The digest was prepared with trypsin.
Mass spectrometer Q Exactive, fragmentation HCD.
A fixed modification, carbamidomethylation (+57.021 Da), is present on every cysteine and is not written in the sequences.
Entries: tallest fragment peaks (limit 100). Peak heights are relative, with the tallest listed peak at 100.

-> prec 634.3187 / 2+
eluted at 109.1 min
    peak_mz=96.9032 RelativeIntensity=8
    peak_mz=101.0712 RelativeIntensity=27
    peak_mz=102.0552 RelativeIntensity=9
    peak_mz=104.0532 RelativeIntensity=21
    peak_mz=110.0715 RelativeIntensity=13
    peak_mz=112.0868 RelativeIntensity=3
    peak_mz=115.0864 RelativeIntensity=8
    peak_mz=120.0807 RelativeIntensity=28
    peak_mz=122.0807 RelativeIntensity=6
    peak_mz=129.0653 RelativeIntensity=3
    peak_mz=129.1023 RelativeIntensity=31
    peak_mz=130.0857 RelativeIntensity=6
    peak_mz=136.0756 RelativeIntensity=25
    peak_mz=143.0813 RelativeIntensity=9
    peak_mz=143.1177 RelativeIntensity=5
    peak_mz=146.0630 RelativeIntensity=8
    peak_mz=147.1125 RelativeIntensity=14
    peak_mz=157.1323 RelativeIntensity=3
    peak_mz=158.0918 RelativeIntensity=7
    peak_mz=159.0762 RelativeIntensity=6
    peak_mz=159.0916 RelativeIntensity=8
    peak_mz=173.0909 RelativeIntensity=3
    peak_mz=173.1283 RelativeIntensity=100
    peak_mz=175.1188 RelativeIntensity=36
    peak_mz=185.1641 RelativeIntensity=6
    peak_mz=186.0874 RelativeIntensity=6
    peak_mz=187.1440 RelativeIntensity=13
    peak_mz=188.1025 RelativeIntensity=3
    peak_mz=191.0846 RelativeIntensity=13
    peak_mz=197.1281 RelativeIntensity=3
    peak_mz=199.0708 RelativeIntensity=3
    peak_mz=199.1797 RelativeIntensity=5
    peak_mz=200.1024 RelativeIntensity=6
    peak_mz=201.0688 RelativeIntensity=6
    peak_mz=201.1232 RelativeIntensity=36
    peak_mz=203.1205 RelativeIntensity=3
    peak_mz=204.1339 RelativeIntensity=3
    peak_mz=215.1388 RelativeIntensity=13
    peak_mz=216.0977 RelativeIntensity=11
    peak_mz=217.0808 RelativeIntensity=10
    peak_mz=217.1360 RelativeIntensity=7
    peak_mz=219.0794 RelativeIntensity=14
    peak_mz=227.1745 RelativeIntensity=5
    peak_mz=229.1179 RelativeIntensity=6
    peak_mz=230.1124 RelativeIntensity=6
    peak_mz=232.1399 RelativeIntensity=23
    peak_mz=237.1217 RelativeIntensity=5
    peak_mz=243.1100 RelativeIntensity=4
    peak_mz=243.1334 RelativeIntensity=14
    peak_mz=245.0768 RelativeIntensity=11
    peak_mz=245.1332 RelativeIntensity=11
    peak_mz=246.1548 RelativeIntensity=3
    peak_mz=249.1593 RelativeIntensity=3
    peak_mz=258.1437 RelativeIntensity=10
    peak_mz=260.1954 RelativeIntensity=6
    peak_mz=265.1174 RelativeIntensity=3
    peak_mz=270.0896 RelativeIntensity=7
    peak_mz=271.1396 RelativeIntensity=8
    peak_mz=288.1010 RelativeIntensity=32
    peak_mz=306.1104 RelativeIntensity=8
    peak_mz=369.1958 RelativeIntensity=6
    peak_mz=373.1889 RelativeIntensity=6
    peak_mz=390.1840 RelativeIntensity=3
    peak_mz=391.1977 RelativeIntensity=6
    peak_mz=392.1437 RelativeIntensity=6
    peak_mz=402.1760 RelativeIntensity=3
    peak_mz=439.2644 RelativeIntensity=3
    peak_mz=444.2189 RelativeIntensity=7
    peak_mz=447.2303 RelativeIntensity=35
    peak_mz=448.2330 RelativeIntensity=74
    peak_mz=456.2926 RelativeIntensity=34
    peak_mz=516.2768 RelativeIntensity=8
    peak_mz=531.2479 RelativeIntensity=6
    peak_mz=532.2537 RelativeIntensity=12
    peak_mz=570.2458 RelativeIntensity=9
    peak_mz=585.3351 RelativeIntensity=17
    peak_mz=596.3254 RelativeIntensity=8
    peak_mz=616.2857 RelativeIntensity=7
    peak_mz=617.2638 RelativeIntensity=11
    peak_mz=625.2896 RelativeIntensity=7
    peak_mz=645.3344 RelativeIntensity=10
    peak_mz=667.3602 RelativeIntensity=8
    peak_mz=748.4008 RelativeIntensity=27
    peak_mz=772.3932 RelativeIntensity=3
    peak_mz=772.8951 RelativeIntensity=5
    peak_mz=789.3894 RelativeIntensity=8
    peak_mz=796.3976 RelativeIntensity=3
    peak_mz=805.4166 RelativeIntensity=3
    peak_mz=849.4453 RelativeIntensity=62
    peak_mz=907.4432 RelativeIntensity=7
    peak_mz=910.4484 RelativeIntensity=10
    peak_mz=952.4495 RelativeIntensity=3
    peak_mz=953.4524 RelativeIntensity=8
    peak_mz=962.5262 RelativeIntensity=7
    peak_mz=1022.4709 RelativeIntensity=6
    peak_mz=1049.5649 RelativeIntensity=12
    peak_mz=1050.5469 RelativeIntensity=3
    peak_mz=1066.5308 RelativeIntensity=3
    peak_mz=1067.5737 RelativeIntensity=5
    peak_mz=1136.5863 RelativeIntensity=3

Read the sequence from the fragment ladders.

Precursor: m/z 634.3187; charge: 2+; neutral mass: 1266.623 Da.

Here is the y series, read from the C-terminus and starting from water plus a proton (19.018):
y1 175.1188: +156.1010 = R
y2 246.1548: +71.0360 = A
y4 456.2926: +210.1378 = a gap (could be L/I + P, in either order)
y5 585.3351: +129.0425 = E
y6 748.4008: +163.0657 = Y
y7 849.4453: +101.0445 = T
y8 962.5262: +113.0809 = L/I
y9 1049.5649: +87.0387 = S
y10 1136.5863: +87.0214 = S
From the end of the y ladder to the whole peptide (MH+): 131.04 = M

The b ions, taken from the N-terminus, build up from a proton (1.007):
b2 219.0794: +218.0721 = a gap (could be A + M(+15.99), or M + S, in either order)
b3 306.1104: +87.0310 = S
b? 1022.4709: +716.3605 = a gap that this step does not resolve
Gap from the last b ion to MH+ - H2O: 227.15 = a gap (could be A + R, or K + V, in either order)

Result: MSSLTYE[gap 210.1378]AR, incomplete where a mass is shown. Each L may be isoleucine.

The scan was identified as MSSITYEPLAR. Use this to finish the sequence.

210.1378 Da is PL, whose residues add up to 210.137.
The whole peptide comes to 1266.628 Da, against 1266.623 measured.

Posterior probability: 0.99
Peaks accounted for:
m/z 175.1188: y1
m/z 246.1548: y2
m/z 456.2926: y4
m/z 585.3351: y5
m/z 748.4008: y6
m/z 849.4453: y7
m/z 962.5262: y8
m/z 1049.5649: y9
m/z 1136.5863: y10
m/z 219.0794: b2
m/z 306.1104: b3
m/z 1022.4709: b9
m/z 158.0918: y1-NH3
m/z 439.2644: y4-NH3
m/z 516.2768: y9-H2O 2+
m/z 201.0688: b2-H2O
m/z 288.1010: b3-H2O
m/z 191.0846: a2
m/z 102.0552: immonium E
m/z 104.0532: immonium M
m/z 112.0868: immonium R-NH3
m/z 136.0756: immonium Y